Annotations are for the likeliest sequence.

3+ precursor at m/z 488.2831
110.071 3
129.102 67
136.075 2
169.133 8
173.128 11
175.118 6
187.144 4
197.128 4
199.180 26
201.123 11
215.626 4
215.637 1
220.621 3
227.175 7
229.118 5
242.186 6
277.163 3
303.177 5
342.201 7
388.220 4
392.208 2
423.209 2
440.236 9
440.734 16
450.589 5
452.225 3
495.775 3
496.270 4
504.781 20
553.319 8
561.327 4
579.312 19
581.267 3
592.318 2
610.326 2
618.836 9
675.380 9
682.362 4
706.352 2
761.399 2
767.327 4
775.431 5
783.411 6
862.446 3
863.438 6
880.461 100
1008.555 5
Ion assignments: 110.071 = imm(H), 175.118 = y1, 199.180 = a2, 220.621 = y3^2+, 227.175 = b2, 277.163 = y4^2+, 303.177 = y2, 342.201 = b3, 423.209 = y3-NH3, 440.236 = y3, 450.589 = y11^3+, 495.775 = y8-H2O^2+, 496.270 = y8-NH3^2+, 504.781 = y8^2+, 553.319 = y4, 561.327 = y9^2+, 610.326 = y10-NH3^2+, 618.836 = y10^2+, 675.380 = y11^2+, 1008.555 = y8
Putative peptide: ILDIEPTKLHQR (0.99)
Mods: none | Theoretical neutral mass: 1461.8304 Da | Matched intensity: 31% | Cleavages seen: 8 of 11 | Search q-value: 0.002 | Measured neutral mass: 1461.827 Da

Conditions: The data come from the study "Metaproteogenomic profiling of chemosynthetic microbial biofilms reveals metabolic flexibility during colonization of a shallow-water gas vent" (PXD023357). Experimental condition: organism: microbial mat metagenome (Epsilon- and Gammaproteobacteria); material: filamentous microbial biofilm; setting: shallow-water marine gas vent, about 3 m depth; extract: total protein, Laemmli buffer and urea, in-gel trypsin digest; method: label-free nanoLC-MS/MS, C18, Q Exactive HF, data-dependent acquisition. Proteolysis: trypsin.